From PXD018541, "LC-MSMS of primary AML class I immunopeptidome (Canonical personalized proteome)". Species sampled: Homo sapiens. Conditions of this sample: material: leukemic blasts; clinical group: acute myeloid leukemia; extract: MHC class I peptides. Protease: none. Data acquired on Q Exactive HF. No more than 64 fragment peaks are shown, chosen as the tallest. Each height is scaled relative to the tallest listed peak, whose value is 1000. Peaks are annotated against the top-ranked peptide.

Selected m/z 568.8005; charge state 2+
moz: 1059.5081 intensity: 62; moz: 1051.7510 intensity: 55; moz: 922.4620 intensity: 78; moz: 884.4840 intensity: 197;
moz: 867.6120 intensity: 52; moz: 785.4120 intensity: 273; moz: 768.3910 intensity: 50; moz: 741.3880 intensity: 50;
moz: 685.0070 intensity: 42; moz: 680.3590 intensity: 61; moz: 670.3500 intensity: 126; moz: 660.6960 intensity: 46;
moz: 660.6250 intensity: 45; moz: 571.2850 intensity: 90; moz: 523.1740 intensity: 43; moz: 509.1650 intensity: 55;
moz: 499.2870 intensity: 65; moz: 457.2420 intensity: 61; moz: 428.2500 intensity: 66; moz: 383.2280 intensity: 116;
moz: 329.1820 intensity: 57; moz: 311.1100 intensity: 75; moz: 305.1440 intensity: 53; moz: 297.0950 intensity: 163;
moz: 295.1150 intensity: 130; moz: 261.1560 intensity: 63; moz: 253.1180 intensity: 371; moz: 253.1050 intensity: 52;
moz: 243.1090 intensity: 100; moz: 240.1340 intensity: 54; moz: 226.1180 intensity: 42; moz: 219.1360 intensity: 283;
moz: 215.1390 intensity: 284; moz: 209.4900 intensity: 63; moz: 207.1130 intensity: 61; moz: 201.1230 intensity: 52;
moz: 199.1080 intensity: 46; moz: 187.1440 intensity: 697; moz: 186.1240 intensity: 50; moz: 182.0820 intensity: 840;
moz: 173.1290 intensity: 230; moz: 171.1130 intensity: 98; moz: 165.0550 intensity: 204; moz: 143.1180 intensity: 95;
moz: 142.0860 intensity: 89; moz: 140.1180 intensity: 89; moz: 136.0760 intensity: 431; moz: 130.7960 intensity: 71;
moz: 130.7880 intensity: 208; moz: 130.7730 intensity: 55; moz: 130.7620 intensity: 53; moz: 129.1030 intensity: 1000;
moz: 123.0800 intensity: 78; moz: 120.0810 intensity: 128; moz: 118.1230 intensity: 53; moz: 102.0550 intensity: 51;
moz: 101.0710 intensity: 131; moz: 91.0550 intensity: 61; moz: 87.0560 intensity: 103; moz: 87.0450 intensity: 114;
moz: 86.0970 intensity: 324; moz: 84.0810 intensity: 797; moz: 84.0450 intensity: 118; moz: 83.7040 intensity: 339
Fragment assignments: {"84.0450": "imm E-H2O", "84.0810": "imm K-NH3", "86.0970": "imm L/I", "87.0560": "imm N", "101.0710": "imm Q", "102.0550": "imm E", "136.0760": "imm Y", "182.0820": "y1", "187.1440": "a2", "215.1390": "b2", "253.1180": "y2", "329.1820": "b3", "428.2500": "int KEAV", "457.2420": "b4", "680.3590": "y6", "768.3910": "b7-NH3", "785.4120": "b7", "884.4840": "b8", "922.4620": "y8"}
Matches: {"TLNQKEAVAY": "almost certain"}
Mods: none; Precursor mass error: -0.8 ppm; Cleavages seen: 6 of 9; Source protein: Antigen peptide transporter 1 (TAP1, Q03518); Species: Homo sapiens; Residues the ladder does not order: T1-L2, K5-A7